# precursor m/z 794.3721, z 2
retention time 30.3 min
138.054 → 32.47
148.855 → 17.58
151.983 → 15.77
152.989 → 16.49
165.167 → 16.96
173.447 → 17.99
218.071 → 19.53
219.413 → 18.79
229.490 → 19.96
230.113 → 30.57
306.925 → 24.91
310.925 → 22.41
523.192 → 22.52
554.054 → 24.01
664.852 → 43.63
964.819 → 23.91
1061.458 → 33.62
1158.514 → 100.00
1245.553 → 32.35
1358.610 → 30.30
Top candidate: QTLSPAEQEEWNR (fairly high, 90%)
Modified residues: none | Molecular formula: C67H102N20O25 | Share of listed intensity explained: 40% | Backbone bonds with an ion: 4 of 12 | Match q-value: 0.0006 | Source protein: Proline dehydrogenase (Fjoh_2814, A5FG39) | Position in protein: 146-158 | Taxon: Flavobacterium johnsoniae | Residues whose order the peaks leave open: Q1-T2, A6-R13
Identified fragments: 230.113 is b(2) | 1061.458 is y(8) | 1158.514 is y(9) | 1245.553 is y(10) | 1358.610 is y(11)

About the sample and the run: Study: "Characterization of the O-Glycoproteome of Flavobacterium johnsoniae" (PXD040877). The analysed material came from Flavobacterium johnsoniae UW101. The sample: strain: UW101; extract: SDS-PAGE gel bands, trypsin digest. Proteins were subjected to digestion with trypsin. Measurements were performed with Orbitrap Fusion Lumos as the instrument.